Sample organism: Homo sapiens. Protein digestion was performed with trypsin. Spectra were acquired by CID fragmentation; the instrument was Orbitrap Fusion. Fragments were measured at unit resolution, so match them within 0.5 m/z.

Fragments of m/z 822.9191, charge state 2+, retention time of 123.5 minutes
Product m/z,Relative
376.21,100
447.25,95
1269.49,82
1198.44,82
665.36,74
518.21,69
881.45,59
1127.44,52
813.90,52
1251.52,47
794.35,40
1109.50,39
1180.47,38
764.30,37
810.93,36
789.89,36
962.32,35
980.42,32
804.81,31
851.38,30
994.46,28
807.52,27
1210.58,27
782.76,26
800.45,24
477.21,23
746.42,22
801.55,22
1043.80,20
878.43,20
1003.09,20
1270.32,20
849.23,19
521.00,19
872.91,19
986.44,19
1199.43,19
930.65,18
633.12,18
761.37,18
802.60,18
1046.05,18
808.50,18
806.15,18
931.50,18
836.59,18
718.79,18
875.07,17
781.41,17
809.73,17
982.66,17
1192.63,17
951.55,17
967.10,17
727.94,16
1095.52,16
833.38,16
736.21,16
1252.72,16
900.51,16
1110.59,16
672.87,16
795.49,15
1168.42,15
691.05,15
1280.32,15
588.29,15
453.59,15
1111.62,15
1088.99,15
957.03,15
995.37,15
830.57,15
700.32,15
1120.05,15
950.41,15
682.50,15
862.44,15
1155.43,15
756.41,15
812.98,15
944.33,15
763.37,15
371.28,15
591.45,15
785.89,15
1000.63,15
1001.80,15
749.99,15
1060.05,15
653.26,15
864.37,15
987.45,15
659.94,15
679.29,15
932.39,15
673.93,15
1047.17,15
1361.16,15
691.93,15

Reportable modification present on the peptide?
Yes, modified as follows: a TMT 6/10/11-plex tag on K13.

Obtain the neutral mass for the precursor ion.
Result 1643.824 Da; calc: (m/z − 1.00728) × 2.

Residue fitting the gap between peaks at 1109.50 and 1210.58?
Spacing 101.08 -> threonine (T), residue mass 101.05.

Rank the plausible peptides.
1. DFTATDLSEFAAK(+229.16), secure

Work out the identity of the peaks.
ion	m/z
y1	376.21
y2	447.25
b12	1269.49
b11	1198.44
y4	665.36
y3 or b5-H2O	518.21
y6	881.45
b10	1127.44
parent-H2O++	813.90
b12-H2O	1251.52
y5	794.35
y8	1109.50
b11-H2O	1180.47
b7	764.30
b9-H2O	962.32
b9	980.42
b8	851.38
y7	994.46
y9	1210.58
b12 iso1	1270.32
b11 iso1	1199.43
y8 iso1	1110.59
y5 iso1	795.49
y7 iso1	995.37
y6-NH3	864.37

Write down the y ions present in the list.
y1, y2, y4, y5, y6, y7, y8 and y9.

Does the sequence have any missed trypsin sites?
Count: 0.

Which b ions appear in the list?
b7, b8, b9, b10, b11 and b12.